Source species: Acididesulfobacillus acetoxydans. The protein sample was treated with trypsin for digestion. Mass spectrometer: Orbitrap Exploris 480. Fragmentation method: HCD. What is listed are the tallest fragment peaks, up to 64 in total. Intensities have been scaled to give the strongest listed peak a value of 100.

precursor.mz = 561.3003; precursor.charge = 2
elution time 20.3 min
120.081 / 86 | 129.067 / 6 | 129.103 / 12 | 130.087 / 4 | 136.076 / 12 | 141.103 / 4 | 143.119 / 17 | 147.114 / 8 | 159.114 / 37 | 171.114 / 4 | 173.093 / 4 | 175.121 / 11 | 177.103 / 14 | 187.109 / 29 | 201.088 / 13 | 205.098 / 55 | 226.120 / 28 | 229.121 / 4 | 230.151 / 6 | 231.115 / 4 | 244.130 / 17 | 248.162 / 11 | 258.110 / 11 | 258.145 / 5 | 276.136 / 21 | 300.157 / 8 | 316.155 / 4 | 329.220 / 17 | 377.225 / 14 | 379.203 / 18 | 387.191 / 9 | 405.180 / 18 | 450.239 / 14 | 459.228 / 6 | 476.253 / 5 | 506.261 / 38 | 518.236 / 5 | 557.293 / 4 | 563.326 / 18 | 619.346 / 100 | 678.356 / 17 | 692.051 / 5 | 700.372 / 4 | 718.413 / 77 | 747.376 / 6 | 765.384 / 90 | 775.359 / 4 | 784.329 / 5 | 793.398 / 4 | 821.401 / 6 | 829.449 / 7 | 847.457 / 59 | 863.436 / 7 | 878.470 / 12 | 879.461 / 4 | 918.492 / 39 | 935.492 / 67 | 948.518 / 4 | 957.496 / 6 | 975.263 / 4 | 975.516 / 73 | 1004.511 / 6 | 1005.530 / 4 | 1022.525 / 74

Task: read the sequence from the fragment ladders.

The precursor m/z of 561.3003 at charge 2+ translates to a neutral mass of 1120.586 Da.

From the C-terminus, the y series, with water plus one proton (19.018) as its origin:
y1 147.114: +128.096 = K
y2 248.162: +101.048 = T
y3 379.203: +131.041 = M
y4 450.239: +71.036 = A
y5 563.326: +113.087 = L/I
y6 678.356: +115.030 = D
y7 765.384: +87.028 = S
y8 878.470: +113.086 = L/I
y9 935.492: +57.022 = G
y10 1022.525: +87.033 = S
Whole peptide (MH+) minus the last y ion: 99.07 = V

Starting from a proton (1.007), the b series reads from the N-terminus:
b2 187.109: +186.102 = a gap, perhaps S + V
b3 244.130: +57.021 = G

Assigned peptide VSGISDLAMTK, theoretical mass 1120.580 Da. The mass differences alone cannot distinguish L from I.

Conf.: 0.99
Assignments: 129.103 is y1-H2O, 130.087 is y1-NH3, 147.114 is y1, 159.114 is a2, 187.109 is b2, 226.120 is b3-H2O, 230.151 is y2-H2O, 244.130 is b3, 248.162 is y2, 258.145 is internal-SGI, 300.157 is internal-DLA, 316.155 is internal-ISD, 379.203 is y3, 387.191 is internal-SDLA, 450.239 is y4, 563.326 is y5, 678.356 is y6, 747.376 is y7-H2O, 765.384 is y7, 878.470 is y8, 935.492 is y9, 1004.511 is y10-H2O, 1022.525 is y10
Probable co-eluting peptide: FGAEVLETTR, charge 2, m/z 561.80; its peaks: 175.121 is y1, 205.098 is b2, 276.136 is b3, 405.180 is b4, 506.261 is y4, 619.346 is y5, 718.413 is y6, 847.457 is y7, 918.492 is y8, 975.516 is y9